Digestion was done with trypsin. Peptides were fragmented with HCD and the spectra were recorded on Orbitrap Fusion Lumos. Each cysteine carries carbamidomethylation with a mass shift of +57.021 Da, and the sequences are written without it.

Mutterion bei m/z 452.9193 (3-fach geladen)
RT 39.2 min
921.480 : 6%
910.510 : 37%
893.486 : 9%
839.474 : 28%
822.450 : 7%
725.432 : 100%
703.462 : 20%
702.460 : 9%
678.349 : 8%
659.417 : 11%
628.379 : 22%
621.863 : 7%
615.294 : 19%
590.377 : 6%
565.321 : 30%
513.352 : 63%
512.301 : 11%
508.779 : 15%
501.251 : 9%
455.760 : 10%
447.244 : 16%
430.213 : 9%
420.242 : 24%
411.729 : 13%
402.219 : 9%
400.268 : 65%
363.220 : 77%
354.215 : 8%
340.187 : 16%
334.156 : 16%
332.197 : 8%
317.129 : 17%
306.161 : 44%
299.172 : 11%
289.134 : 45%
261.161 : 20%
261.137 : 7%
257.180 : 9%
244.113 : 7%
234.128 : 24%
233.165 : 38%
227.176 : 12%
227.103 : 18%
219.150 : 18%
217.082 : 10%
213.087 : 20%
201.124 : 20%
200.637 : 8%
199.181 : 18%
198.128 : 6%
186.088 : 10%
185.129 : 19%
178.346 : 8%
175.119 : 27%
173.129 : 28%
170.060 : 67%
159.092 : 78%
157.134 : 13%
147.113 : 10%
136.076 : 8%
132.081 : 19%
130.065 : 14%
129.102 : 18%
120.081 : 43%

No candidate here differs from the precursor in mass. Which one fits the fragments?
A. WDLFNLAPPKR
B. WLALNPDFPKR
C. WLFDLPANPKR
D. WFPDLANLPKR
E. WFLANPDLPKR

Best fit: E

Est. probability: 99%
Fragment matches:
| m/z | ion |
|---|---|
| 120.081 | imm(F) |
| 157.134 | internal-LA-CO |
| 159.092 | imm(W) |
| 175.119 | y1 |
| 185.129 | internal-LA |
| 186.088 | internal-AN |
| 200.637 | y3 2+ |
| 213.087 | internal-PD |
| 233.165 | internal-FL-CO |
| 257.180 | y4 2+ |
| 261.161 | internal-FL |
| 299.172 | internal-LAN |
| 306.161 | a2 |
| 332.197 | internal-FLA |
| 334.156 | b2 |
| 354.215 | y6-H2O 2+ |
| 363.220 | y6 2+ |
| 400.268 | y3 |
| 411.729 | y7-NH3 2+ |
| 420.242 | y7 2+ |
| 447.244 | b3 |
| 455.760 | y8 2+ |
| 512.301 | y9 2+ |
| 513.352 | y4 |
| 615.294 | b5-NH3 |
| 628.379 | y5 |
| 725.432 | y6 |
| 822.450 | y7-NH3 |
| 839.474 | y7 |
| 893.486 | y8-NH3 |
| 910.510 | y8 |